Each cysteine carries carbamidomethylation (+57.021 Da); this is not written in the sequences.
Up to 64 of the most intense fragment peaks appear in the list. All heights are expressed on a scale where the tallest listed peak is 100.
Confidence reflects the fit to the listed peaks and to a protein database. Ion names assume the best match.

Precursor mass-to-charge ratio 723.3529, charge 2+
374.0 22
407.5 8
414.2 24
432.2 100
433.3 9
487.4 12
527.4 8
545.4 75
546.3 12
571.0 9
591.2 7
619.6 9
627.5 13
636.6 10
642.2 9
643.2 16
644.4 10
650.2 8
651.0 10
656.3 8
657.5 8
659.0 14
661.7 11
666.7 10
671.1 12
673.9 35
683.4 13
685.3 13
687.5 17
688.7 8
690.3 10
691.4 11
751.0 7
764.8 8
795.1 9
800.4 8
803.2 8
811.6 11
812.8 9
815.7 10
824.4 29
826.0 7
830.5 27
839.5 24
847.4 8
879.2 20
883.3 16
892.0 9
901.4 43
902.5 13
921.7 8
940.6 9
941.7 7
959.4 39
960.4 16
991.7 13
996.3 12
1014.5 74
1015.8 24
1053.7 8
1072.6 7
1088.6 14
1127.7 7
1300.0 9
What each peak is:
mz,ion
432.2,y4
545.4,y5
644.4,y6
830.5,y8
959.4,y9
1072.6,y10
374.0,b3
901.4,b8
1014.5,b9
414.2,y4-H2O
527.4,y5-H2O
683.4,y7-H2O
883.3,b8-H2O
433.3,y4 iso1
546.3,y5 iso1
902.5,b8 iso1
960.4,y9 iso1
Interpretation: DEEIEEGVLPTSK (99%)
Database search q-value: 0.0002
Protein match: Protein rer1 (rer1, Q10358)
Protein positions: 90-102
Taxon: Schizosaccharomyces pombe
Neutral mass: 1444.691 Da
Stretches of unproven order: D1-E3, E6-G7, P10-K13

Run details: The sample analysed here came from Schizosaccharomyces pombe OY26. Experimental condition: strain: oy26; material: whole cell lysate; extract: in-gel digest with AspN. Digested with Asp-N. These are CID spectra acquired on LTQ Orbitrap Elite. Fragment m/z values are accurate only to about 0.5.